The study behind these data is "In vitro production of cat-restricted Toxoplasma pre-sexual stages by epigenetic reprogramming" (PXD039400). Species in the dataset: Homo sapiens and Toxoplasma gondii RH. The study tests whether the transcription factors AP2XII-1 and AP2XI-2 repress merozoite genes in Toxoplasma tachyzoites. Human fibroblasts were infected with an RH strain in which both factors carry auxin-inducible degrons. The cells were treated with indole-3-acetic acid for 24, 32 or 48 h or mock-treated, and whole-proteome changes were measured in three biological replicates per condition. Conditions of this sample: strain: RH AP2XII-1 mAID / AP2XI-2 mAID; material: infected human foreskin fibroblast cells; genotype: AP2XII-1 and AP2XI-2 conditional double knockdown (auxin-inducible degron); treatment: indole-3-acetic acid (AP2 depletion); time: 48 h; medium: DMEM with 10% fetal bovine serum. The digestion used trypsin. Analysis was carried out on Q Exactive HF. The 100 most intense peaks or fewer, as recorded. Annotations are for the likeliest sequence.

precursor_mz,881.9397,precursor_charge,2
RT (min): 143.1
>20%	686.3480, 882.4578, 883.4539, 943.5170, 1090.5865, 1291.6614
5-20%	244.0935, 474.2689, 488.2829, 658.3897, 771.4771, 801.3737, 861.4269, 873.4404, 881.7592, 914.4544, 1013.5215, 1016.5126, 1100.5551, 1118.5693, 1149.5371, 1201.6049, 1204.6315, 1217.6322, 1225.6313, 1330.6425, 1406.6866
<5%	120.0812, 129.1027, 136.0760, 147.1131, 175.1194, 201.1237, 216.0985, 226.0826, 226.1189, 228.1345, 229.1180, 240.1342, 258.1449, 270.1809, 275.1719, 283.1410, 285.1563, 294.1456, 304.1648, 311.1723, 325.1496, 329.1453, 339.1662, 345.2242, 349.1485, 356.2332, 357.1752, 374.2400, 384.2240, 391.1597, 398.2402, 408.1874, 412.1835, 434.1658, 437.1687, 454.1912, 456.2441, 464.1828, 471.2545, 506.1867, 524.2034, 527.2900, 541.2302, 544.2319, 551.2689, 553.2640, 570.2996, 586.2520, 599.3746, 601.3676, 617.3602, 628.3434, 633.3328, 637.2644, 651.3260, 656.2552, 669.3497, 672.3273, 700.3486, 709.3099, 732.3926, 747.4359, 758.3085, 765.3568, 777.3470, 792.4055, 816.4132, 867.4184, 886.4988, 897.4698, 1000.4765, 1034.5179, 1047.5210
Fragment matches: y1 +K 147.1131 | y2 +Q 275.1719 | y3 +V 374.2400 | y4 +N 488.2829 | y5 +L 601.3676 | y6 +G 658.3897 | y7 +L 771.4771 | y8 +D 886.4988 | y9 +G 943.5170 | y10 +F 1090.5865 | y11 +N 1204.6315 | y12 +S 1291.6614 | y13 +D 1406.6866 | b2 +EN 244.0935 | b3 +L 357.1752 | y1-H2O 129.1027 | y2-NH3 258.1449 | y4-NH3 471.2545 | b2-H2O 226.0826 | b3-H2O 339.1662 | b4-H2O 454.1912 | b5-H2O 541.2302 | b6-NH3 656.2552 | a2 216.0985 | internal LD-CO 201.1237 | internal NL 228.1345 | internal LD 229.1180 | internal GLN 285.1563 | internal SNF 349.1485 | internal GLNV 384.2240 | internal LGLN 398.2402 | internal NFGD 434.1658 | imm. F 120.0812
Top hit: ENLDSNFGDLGLNVQK [confident]
PTMs: none | Cleavages seen: 14 of 15 | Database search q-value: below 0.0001 | Precursor neutral mass: 1761.865 Da | Residues whose order the peaks leave open: E1-N2